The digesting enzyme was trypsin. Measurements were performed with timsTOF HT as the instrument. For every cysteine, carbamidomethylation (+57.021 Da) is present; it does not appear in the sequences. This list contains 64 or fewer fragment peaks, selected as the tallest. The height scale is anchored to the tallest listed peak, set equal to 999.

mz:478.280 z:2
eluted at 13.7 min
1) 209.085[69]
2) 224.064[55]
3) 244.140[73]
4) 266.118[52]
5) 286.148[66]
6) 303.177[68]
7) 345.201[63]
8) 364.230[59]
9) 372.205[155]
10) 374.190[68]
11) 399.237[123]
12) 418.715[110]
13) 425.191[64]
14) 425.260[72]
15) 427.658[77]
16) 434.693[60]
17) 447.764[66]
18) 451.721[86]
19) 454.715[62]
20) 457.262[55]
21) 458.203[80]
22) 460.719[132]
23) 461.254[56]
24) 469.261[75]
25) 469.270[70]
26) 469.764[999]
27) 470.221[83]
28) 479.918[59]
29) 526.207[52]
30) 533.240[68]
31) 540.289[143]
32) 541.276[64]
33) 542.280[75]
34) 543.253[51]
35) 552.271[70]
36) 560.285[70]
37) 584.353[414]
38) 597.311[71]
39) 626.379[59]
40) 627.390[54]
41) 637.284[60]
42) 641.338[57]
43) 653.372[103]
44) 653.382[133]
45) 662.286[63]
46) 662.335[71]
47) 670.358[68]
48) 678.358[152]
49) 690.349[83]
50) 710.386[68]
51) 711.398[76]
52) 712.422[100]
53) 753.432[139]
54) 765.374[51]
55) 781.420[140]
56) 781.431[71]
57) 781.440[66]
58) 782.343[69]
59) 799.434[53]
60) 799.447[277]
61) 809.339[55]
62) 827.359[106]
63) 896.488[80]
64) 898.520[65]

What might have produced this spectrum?
RSQPAIGAR
P(correct): 99%
Other possibilities: n/a

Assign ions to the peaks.
precursor-NH3 2+	469.764
y6	584.353
y8	799.447
b3	372.205
b5	540.289
a8	753.432
y4-NH3	399.237
b6	653.372
y7	712.422
b4	469.261
b2	244.140
b8	781.431
precursor-H2O 2+	469.270
y3	303.177
b7	710.386
y3-NH3	286.148